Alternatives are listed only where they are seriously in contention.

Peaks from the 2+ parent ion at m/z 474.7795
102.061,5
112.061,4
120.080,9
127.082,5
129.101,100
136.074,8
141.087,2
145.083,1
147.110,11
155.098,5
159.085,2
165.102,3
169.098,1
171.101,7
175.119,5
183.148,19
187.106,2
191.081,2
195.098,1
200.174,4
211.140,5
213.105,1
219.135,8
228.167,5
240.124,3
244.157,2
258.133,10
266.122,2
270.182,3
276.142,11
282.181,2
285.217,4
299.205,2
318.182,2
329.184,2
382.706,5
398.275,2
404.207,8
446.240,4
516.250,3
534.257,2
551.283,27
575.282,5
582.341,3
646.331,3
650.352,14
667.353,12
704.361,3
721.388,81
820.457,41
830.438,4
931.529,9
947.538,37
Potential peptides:
- KVAVFQEK	99%
Modifications: none
Precursor error: +0.5 ppm
Explained intensity: 63%
Bonds covered: 6 of 7
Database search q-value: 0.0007
Neutral mass: 947.544 Da
Residues the ladder does not order: Q6-E7
Identified fragments: immonium F = 120.080 | y1-H2O = 129.101 | y1 = 147.110 | a2 = 200.174 | b2-NH3 = 211.140 | b2 = 228.167 | y4^2 = 276.142 | b3-NH3 = 282.181 | b3 = 299.205 | b4 = 398.275 | y3 = 404.207 | int. AVFQ = 446.240 | y4-NH3 = 534.257 | y4 = 551.283 | y5 = 650.352 | y6-NH3 = 704.361 | y6 = 721.388 | y7 = 820.457

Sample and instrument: Protein cleavage by trypsin.